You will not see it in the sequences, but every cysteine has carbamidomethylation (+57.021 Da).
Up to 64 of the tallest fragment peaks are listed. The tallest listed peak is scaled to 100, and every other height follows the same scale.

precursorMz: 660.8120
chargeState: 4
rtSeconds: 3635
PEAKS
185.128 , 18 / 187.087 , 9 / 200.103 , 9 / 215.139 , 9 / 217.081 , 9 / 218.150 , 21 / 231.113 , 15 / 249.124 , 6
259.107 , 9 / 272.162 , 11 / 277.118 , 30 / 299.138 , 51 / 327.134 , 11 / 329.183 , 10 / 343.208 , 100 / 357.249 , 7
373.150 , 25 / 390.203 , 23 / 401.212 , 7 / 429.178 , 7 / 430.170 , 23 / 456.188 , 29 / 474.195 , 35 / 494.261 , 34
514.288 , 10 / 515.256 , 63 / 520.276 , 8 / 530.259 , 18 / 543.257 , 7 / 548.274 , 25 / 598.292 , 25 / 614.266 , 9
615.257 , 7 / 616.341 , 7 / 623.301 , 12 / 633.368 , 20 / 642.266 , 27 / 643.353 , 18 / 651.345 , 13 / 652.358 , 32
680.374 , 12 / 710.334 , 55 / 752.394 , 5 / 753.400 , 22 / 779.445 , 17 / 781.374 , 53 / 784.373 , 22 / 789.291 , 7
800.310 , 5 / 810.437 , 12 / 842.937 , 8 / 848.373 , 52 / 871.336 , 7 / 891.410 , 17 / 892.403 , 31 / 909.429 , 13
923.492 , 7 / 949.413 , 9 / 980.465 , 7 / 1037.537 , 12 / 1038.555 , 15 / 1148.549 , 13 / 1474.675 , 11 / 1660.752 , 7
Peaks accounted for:
| m/z | ion |
|---|---|
| 218.15 | y2 |
| 494.26 | y4 |
| 623.30 | y5 |
| 710.33 | y6 |
| 781.37 | y7 |
| 909.43 | y8 |
| 980.47 | y9 |
| 327.13 | b2 |
| 800.31 | b6 |
| 871.34 | b7 |
| 1474.68 | b12 |
| 1660.75 | b13 |
| 329.18 | y3-18 |
| 891.41 | y8-18 |
| 892.40 | y8-17 |
| 1148.55 | y10-18 |
| 299.14 | a2 |
Top candidate: YYDDKDAKYQALWAQASEFEAK [very high]
Modified residues: none
Molecular formula: C121H170N28O39
Theoretical neutral mass: 2639.2180 Da
Error: +0.3 ppm
Intensity explained: 29%
Bonds covered: 11 of 21
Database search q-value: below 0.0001
Species: Sordaria macrospora
Neutral mass: 2639.219 Da

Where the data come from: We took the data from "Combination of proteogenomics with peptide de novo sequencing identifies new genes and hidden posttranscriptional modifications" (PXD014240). Sample from Sordaria macrospora. Proteins were digested with trypsin.